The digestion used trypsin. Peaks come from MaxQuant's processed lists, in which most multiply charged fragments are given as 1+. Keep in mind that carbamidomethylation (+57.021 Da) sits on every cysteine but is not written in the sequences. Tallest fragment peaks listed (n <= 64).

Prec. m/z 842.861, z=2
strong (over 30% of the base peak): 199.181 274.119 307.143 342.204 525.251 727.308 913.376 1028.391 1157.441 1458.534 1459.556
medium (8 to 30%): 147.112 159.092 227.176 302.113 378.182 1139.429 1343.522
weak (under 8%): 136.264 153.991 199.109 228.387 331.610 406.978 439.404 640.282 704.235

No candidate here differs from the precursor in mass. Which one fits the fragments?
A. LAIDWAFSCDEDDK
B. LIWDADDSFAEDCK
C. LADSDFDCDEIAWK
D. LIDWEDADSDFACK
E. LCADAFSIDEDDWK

D, sequence LIDWEDADSDFACK. Matched b and y ions stand at 1 for A, 5 for B, 1 for C, 13 for D and 2 for E.

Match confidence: near certain, 99%
Interpreted peaks: 147.112 = y1, 307.143 = y2, 378.182 = y3, 525.251 = y4, 640.282 = y5, 727.308 = y6, 913.376 = y8, 1028.391 = y9, 1157.441 = y10, 1343.522 = y11, 1458.534 = y12, 227.176 = b2, 342.204 = b3, 1139.429 = y10-H2O, 199.181 = a2, 274.119 = DW-CO internal, 302.113 = DW internal, 159.092 = immonium W